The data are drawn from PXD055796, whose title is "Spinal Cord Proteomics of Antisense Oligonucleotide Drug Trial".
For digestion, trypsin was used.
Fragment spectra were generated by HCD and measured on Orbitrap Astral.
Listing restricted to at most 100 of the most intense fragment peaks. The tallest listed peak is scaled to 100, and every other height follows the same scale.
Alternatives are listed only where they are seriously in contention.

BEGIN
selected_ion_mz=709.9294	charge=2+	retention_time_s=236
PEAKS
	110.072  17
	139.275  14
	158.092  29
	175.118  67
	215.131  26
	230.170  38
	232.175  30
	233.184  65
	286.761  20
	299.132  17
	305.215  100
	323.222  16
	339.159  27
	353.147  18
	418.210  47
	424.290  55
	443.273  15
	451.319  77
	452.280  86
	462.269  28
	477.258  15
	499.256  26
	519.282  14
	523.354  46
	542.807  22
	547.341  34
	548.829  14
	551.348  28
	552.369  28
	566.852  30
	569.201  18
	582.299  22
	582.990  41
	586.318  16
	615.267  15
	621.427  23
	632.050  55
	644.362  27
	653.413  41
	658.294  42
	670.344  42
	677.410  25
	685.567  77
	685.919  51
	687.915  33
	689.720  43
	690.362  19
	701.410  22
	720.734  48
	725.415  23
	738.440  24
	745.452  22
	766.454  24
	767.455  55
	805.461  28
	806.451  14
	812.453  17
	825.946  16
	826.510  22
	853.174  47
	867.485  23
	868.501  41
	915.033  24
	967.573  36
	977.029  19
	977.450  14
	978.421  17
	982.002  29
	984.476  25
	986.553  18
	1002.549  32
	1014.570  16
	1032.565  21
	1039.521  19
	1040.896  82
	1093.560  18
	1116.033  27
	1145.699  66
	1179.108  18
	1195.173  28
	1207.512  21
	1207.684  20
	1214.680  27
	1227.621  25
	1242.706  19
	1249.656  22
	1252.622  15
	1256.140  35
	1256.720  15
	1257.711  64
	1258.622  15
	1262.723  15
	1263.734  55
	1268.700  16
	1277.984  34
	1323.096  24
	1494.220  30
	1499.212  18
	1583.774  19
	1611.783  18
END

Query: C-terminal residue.
Lysine (K).

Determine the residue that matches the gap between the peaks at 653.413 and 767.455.
A difference of 114.042 is observed; it matches asparagine (N), residue mass 114.043.

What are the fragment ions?
451.319 [y1 +K[TMTpro]] | 552.369 [y2 +T] | 653.413 [y3 +T] | 767.455 [y4 +N] | 868.501 [y5 +T] | 967.573 [y6 +V] | 452.280 [b1 +[TMTpro]-F] | 551.348 [b2 +V] | 867.485 [b5 +TNT] | 424.290 [a1] | 523.354 [a2] | 701.410 [prec-NH3^2+] | 305.215 [whole tag]

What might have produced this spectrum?
[TMTpro]-FVTNTTK[TMTpro] (prob. 99%)